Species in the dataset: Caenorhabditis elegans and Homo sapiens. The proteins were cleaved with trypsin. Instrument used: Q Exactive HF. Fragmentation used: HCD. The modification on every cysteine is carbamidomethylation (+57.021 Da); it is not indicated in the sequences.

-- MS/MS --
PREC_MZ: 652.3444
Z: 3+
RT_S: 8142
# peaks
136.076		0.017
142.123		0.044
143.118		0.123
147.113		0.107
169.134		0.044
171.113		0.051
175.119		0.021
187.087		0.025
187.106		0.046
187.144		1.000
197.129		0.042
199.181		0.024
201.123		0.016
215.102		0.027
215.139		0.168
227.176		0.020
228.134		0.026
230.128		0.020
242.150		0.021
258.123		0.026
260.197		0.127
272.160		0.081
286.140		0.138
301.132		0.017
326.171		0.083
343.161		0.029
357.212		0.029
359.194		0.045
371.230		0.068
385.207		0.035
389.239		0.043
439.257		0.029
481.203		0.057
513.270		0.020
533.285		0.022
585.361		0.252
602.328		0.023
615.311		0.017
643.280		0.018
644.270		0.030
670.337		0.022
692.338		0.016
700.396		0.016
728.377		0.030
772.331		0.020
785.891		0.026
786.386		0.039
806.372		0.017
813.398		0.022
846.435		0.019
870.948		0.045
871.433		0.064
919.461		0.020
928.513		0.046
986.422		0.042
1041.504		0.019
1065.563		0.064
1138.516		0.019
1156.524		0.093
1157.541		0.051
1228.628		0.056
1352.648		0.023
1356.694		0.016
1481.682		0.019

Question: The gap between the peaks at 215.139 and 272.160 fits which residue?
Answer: The match is glycine (G): gap 57.021, residue mass 57.021.

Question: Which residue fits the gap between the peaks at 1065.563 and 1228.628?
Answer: For a gap of 163.065, the match is tyrosine (Y), with residue mass 163.063.

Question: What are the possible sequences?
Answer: {"TLGIDVQYHDLDPVELK": 0.99}

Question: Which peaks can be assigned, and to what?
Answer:
147.113  y1 +K
260.197  y2 +L
389.239  y3 +E
585.361  y5 +PV
700.396  y6 +D
1065.563  y9 +HDL
533.285  y9 2+
1228.628  y10 +Y
1356.694  y11 +Q
728.377  y12 2+ +V
785.891  y13 2+ +D
870.948  y15 2+ +GI
215.139  b2 +TL
272.160  b3 +G
371.230  y3-H2O
670.337  y11-NH3 2+
197.129  b2-H2O
1352.648  b12-H2O
187.144  a2
143.118  internal LG-CO
171.113  internal LG
215.102  internal DV
228.134  internal VQ
286.140  internal GID
301.132  internal YH
326.171  internal LDP
343.161  internal DVQ
385.207  internal GIDV
439.257  internal PVEL
481.203  internal HDLD
136.076  imm Y
786.386  y13 2+ M+1

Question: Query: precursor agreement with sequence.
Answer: Calc. m/z 652.3422, error +3.4 ppm.

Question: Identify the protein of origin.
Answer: Large ribosomal subunit protein uL11m (mrpl-11, P34264, Caenorhabditis elegans), residues 150 to 166.